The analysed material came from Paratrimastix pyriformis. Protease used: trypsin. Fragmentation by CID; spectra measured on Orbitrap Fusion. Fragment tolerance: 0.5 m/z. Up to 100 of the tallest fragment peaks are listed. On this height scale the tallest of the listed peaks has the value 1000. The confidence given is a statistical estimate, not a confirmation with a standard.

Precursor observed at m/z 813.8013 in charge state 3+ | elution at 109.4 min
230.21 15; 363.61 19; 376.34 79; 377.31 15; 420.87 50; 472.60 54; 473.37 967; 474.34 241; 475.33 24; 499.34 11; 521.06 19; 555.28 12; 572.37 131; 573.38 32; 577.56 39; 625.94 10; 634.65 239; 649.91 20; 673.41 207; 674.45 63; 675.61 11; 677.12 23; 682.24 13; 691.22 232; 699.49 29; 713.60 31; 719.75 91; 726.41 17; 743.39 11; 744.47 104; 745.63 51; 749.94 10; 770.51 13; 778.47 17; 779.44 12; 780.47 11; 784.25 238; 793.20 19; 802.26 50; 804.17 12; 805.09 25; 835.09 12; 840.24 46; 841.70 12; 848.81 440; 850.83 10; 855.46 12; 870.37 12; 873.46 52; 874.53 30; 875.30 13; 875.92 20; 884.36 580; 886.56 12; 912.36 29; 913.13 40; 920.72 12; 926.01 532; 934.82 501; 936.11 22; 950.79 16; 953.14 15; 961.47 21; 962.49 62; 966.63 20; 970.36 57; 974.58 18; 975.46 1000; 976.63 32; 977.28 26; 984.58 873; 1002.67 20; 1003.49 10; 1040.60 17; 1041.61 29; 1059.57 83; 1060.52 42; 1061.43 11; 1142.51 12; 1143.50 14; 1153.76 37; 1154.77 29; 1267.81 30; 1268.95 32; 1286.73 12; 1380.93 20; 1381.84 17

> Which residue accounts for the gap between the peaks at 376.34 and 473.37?
Gap 97.03: proline (P), residue mass 97.05.

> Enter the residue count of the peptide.
18 amino acid residues.

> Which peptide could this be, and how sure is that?
(tmt)-IRPEDVTINIGEEATVPK(tmt) (99%)

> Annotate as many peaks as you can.
376.34: y1
377.31: y1 isotope
420.87: b5^2
473.37: y2
474.34: y2 isotope
572.37: y3
573.38: y3 isotope
634.65: b9^2
673.41: y4
674.45: y4 isotope
691.22: b10^2
719.75: b11^2
744.47: y5
745.63: y5 isotope
784.25: b12^2
848.81: b13^2
873.46: y6
874.53: y6 isotope
884.36: b14^2
934.82: b15^2
975.46: b16-H2O^2 or b16-NH3^2
1041.61: y8-H2O
1059.57: y8
1060.52: y8 isotope
1153.76: b8
1154.77: b8 isotope
1267.81: b9
1286.73: y10
1380.93: b10
1381.84: b10 isotope